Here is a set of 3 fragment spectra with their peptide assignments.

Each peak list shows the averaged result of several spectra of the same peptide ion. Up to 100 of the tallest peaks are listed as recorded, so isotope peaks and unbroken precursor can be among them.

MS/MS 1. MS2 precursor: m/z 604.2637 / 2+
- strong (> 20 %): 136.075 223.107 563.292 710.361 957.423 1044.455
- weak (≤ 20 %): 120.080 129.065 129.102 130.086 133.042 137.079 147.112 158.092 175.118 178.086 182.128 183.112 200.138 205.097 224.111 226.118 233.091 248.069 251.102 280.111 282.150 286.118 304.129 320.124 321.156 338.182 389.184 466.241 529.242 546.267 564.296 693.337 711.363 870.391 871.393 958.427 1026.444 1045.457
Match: YSSC(+57.02)FPQYR
Conf.: very strong
Close rivals: none found
Mods: carbamidomethylation on C4 | Theoretical neutral mass: 1206.5128 Da | Protein match: Keratinocyte proline-rich protein (KPRP, Q5T749) | Organism: Homo sapiens
Identified fragments: 175.118 y1, 338.182 y2, 466.241 y3, 563.292 y4, 282.150 y4 2+, 710.361 y5, 870.391 y6, 957.423 y7, 1044.455 y8, 251.102 b2, 158.092 y1-NH3, 321.156 y2-NH3, 546.267 y4-NH3, 693.337 y5-NH3, 1026.444 y8-H2O, 233.091 b2-H2O, 320.124 b3-H2O, 223.107 a2, 226.118 internal-PQ, 248.069 internal-SC(+57.02), 389.184 internal-PQY, 120.080 imm(F), 133.042 imm(C(cam)), 136.075 imm(Y), 137.079 imm(Y) M+1, 224.111 a2 M+1, 564.296 y4 M+1, 711.363 y5 M+1, 871.393 y6 M+1, 958.427 y7 M+1, 1045.457 y8 M+1

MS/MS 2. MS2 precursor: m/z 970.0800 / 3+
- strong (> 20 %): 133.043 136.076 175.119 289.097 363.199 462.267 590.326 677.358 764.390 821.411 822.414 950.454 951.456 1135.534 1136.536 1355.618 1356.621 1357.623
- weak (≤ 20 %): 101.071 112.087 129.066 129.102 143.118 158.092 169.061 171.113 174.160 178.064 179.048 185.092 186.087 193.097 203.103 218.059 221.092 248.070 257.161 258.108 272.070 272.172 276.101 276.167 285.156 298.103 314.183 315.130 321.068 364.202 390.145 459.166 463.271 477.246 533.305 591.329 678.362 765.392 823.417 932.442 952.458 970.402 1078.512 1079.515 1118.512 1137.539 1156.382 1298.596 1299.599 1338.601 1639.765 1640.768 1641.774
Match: C(+57.02)QTSSC(+57.02)GTGC(+57.02)GIGGGIGYGQEGSSGAVSTR
Conf.: very strong
Close rivals: none found
Mods: carbamidomethylation on C1, carbamidomethylation on C6 and carbamidomethylation on C10 | Theoretical neutral mass: 2907.2182 Da | Protein match: Keratin-associated protein 1-3 (KRTAP1-3, Q8IUG1) | Organism: Homo sapiens
Identified fragments: 175.119 y1, 276.167 y2, 363.199 y3, 462.267 y4, 533.305 y5, 590.326 y6, 677.358 y7, 764.390 y8, 821.411 y9, 950.454 y10, 1078.512 y11, 1135.534 y12, 1298.596 y13, 1355.618 y14, 1639.765 y18, 289.097 b2, 390.145 b3, 1156.382 b11, 158.092 y1-NH3, 932.442 y10-H2O, 1118.512 y12-NH3, 1338.601 y14-NH3, 272.070 b2-NH3, 459.166 b4-H2O, 133.043 a1, 129.066 internal-GA, 143.118 internal-GI-CO, 171.113 internal-GI, 186.087 internal-GQ, 193.097 internal-GY-CO, 218.059 internal-C(+57.02)G, 221.092 internal-GY, 248.070 internal-SC(+57.02), 258.108 internal-QE, 285.156 internal-GIGG, 315.130 internal-GQE, 101.071 imm(Q), 112.087 imm(R-NH3), 136.076 imm(Y), 364.202 y3 M+1, 463.271 y4 M+1, 591.329 y6 M+1, 678.362 y7 M+1, 765.392 y8 M+1, 822.414 y9 M+1, 823.417 y9 M+2, 951.456 y10 M+1, 952.458 y10 M+2, 1079.515 y11 M+1, 1136.536 y12 M+1, 1137.539 y12 M+2, 1299.599 y13 M+1, 1356.621 y14 M+1, 1357.623 y14 M+2, 1640.768 y18 M+1, 1641.774 y18 M+2

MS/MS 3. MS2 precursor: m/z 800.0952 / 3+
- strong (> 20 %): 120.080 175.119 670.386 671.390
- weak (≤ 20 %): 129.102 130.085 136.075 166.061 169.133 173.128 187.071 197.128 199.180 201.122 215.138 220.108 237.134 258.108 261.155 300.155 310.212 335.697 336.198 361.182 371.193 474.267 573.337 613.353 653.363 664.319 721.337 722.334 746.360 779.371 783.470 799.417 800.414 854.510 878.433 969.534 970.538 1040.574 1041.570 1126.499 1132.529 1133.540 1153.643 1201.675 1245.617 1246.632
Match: LSSTDELKEELIADALPVLADR
Conf.: very strong
Close rivals: none found
Mods: none | Theoretical neutral mass: 2397.2639 Da | Protein match: Plakophilin-1 (PKP1, Q13835) | Organism: Homo sapiens
Identified fragments: 175.119 y1, 361.182 y3, 474.267 y4, 573.337 y5, 670.386 y6, 335.697 y6 2+, 783.470 y7, 854.510 y8, 969.534 y9, 1040.574 y10, 1153.643 y11, 201.122 b2, 746.360 b7, 1132.529 b10, 1245.617 b11, 653.363 y6-NH3, 371.193 b4-H2O, 173.128 a2, 169.133 internal-PV-CO, 187.071 internal-AD, 197.128 internal-PV, 258.108 internal-ADA, 300.155 internal-IAD, 310.212 internal-LPV, 336.198 y6 2+ M+1, 671.390 y6 M+1, 970.538 y9 M+1, 1041.570 y10 M+1, 1133.540 b10 M+1, 1246.632 b11 M+1

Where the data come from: The biological source of the sample is Homo sapiens. Note that fragmentation was by HCD.